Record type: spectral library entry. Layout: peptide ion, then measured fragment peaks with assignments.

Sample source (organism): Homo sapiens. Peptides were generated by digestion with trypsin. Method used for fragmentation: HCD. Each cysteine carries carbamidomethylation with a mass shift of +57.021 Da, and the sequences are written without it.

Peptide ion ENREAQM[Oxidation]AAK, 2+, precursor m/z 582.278
84.05	8	E-H2O immonium
84.08	20	K-NH3 immonium
102.06	5	a1
129.10	60	y1-H2O
130.09	14	y1-NH3
147.11	25	y1
155.08	4	?
175.12	6	?
200.14	4	y2-H2O
212.14	5	?
218.15	15	y2
226.12	6	?
230.15	7	?
289.19	6	y3
304.16	5	?
364.67	4	b6++
372.23	3	y4-CH4SO
429.18	7	b7-H2O++
429.68	6	b7-NH3++
435.21	10	?
438.19	11	b7++
467.21	25	?
467.28	3	?
485.76	8	y9-CH4SO++
507.75	6	?
517.75	9	y9++
541.27	16	?
550.18	4	?
550.28	100	precursor-CH4SO++
573.28	10	precursor-H2O++
700.35	4	?
708.30	3	?
728.33	9	b6
811.37	4	b7-CH4SO
869.41	18	?
882.40	6	b8-CH4SO
933.41	12	?
946.39	3	?
953.44	9	b9-CH4SO
1017.44	5	b9
Confidence in the match: confident, 99%